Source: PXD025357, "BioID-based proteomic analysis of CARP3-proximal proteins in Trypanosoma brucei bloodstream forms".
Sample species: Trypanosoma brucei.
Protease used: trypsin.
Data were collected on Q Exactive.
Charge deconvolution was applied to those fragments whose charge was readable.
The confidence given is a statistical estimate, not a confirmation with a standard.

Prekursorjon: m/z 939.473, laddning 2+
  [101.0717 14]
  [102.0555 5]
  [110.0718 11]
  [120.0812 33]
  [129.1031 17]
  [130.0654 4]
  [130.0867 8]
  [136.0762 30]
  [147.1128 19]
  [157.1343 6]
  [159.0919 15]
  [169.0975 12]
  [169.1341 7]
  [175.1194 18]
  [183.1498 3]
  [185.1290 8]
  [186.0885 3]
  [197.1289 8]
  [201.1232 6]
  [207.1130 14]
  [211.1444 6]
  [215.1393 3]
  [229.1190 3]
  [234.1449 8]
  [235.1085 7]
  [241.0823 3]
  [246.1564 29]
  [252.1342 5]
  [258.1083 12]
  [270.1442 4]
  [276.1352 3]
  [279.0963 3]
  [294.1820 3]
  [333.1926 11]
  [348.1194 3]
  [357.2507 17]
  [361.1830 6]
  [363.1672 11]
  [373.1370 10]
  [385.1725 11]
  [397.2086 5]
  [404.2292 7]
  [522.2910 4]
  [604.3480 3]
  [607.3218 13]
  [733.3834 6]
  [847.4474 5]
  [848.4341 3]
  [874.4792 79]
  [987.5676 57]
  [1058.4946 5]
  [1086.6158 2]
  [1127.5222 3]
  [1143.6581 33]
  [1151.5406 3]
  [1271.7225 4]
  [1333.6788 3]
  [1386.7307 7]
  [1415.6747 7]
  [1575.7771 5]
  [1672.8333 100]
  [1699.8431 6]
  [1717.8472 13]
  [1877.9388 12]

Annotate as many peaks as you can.
175.1194 -> y1 +R, 246.1564 -> y2 +A, 361.1830 -> y3 +D, 607.3218 -> y5 +FV, 874.4792 -> y8 +PAV, 987.5676 -> y9 +L, 1143.6581 -> y11 +GV, 1271.7225 -> y12 +Q, 1386.7307 -> y13 +D, 235.1085 -> b2 +SF, 363.1672 -> b3 +Q, 207.1130 -> a2, 1877.9388 -> precursor, 373.1370 -> int. QED, 101.0717 -> Q immonium, 102.0555 -> E immonium, 120.0812 -> F immonium

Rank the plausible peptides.
SFQEDQGVLPAVFVDAR, 99%

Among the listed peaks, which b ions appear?
b2 and b3.

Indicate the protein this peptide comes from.
Calmodulin, putative (Tb06.26G9.270, Q587D7), residues 187 to 203.

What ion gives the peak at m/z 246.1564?
The peak at m/z 246.1564 is the ion y2, which here means the last 2 residues (AR), charge 1+.

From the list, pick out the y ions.
y1, y2, y3, y5, y8, y9, y11, y12 and y13.